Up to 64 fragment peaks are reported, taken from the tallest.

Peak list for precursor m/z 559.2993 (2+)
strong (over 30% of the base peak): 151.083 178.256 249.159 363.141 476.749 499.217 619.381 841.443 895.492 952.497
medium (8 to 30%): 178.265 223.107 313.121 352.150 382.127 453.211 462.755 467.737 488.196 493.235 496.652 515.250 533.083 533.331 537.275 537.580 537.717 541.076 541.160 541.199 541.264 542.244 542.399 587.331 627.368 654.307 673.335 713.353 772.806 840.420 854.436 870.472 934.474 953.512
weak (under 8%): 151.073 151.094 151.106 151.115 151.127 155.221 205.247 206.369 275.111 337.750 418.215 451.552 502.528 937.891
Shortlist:
1) LYKTIFEGF (99%)
Elemental formula: C56H80N10O14 | Theoretical neutral mass: 1116.5855 Da | Precursor error: -1.3 ppm | Share of listed intensity explained: 33% | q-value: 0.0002 | Precursor neutral mass: 1116.584 Da
Interpreted peaks:
y2+	223.107
a2+	249.159
y3+	352.150
y4+	499.217
b5+	619.381
y6+	713.353
y7+	841.443
b7+	895.492

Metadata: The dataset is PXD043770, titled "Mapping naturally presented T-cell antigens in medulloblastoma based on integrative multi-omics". Biological source: Homo sapiens. Tissue lysed in CHAPS buffer; HLA-I (W6/32) and HLA-II (Tü39/L243) immunoaffinity purification, TFA elution, ultrafiltration; some ZipTip C18 desalted, others direct injection; label-free DDA on Orbitrap Fusion Lumos. Sample conditions: material: brain tumor tissue; clinical group: medulloblastoma; extract: HLA class I immunoprecipitation (W6/32). No protease was added before measurement. Fragment spectra were generated by CID and measured on Orbitrap Fusion Lumos.